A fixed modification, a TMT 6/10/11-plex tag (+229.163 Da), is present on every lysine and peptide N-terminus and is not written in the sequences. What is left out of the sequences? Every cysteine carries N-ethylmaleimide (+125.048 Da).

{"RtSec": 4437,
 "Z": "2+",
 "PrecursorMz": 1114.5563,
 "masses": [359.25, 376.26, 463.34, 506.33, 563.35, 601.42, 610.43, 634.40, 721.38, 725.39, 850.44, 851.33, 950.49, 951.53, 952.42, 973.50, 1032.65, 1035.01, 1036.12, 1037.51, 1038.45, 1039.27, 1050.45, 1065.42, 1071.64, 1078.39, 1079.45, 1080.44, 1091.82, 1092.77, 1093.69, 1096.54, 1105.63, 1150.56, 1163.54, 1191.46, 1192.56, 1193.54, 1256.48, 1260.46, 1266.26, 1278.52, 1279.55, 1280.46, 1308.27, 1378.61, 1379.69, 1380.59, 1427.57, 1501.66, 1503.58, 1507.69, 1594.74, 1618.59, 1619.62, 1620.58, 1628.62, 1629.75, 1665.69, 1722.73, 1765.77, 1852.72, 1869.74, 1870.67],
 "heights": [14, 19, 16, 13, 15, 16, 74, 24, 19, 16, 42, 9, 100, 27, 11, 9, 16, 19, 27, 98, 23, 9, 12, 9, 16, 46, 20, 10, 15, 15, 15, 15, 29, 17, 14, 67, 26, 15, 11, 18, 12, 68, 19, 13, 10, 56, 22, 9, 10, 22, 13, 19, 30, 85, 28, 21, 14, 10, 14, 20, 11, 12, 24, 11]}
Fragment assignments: b_1+ or y_1-NH3+ 359.25, y_1+ 376.26, y_2+ 463.34, b_2+ 506.33, b_3+ 563.35, y_3+ 610.43, b_4+ 634.40, b_5+ 721.38, y_4+ 725.39, b_6+ 850.44, b_6+ isotope 851.33, y_6+ 950.49, y_6+ isotope 951.53, y_7+ 1037.51, y_7+ isotope 1038.45, a_7+ 1050.45, b_7+ 1078.39, b_7+ isotope 1079.45, precursor-H2O++ 1105.63, y_8+ 1150.56, a_8+ 1163.54, b_8+ 1191.46, b_8+ isotope 1192.56, b_9-H2O+ 1260.46, b_9+ 1278.52, b_9+ isotope 1279.55, y_9+ 1378.61, y_9+ isotope 1379.69, b_11+ 1503.58, y_10+ 1507.69, y_11+ 1594.74, b_12+ 1618.59, b_12+ isotope 1619.62, y_12+ 1665.69, y_13+ 1722.73, b_13+ 1765.77, b_14+ 1852.72, y_14+ 1869.74, y_14+ isotope 1870.67
Peptide call: EFGASECISPQDFSK (high)
Molecular formula: C93[13C]8H152N20[15N]2O32S
Calculated monoisotopic mass: 2227.0873 Da
Precursor mass error: +4.8 ppm
Matched intensity: 77%
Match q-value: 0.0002
Source protein: Alcohol dehydrogenase class-3 (Adh5, P28474)
Species: Mus musculus
Measured neutral mass: 2227.098 Da
Order taken from the database: P10-Q11

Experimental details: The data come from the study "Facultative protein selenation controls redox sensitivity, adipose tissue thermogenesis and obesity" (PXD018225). Biological source: Mus musculus. Enzyme: trypsin. The instrument in this experiment was LTQ Orbitrap Velos; ions were fragmented by CID. Fragment masses are of low resolution, good to about 0.5 m/z.